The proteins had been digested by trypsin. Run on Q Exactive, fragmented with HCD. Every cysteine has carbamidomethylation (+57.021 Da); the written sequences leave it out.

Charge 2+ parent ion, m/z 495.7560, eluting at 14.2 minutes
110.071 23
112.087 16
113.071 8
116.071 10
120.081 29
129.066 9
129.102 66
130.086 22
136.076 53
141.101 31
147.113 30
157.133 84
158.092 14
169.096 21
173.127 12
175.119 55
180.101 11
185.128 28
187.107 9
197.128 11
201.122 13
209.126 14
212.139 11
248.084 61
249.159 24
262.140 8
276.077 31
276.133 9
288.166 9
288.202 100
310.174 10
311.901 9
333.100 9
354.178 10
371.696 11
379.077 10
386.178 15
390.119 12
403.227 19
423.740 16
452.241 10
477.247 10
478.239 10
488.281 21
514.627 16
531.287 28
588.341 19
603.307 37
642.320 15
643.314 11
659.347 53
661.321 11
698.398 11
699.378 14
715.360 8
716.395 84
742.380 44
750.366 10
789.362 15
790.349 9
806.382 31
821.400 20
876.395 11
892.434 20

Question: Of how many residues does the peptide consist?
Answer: The peptide is 8 residues long.

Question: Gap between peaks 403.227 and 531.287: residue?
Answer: With a residue mass of 128.059, glutamine (Q) matches the gap of 128.060.

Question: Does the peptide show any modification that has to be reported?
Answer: Yes (oxidation on M3).

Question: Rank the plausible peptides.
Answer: ALM[Oxidation]QQDLR (prob. 99%)

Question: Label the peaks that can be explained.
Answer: y1+ at 175.119; y2+ at 288.202; y3+ at 403.227; y4+ at 531.287; y5+ at 659.347; y6+ at 806.382; b2+ at 185.128; y1-NH3+ at 158.092; y5-NH3+ at 642.320; y6-CH4SO+ at 742.380; y6-NH3+ at 789.362; a2+ at 157.133; imm. R-NH3 at 112.087

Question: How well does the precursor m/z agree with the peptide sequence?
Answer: The theoretical value, m/z 495.7555, yields a relative error of +1.0 ppm.

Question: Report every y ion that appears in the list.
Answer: y1, y2, y3, y4, y5 and y6.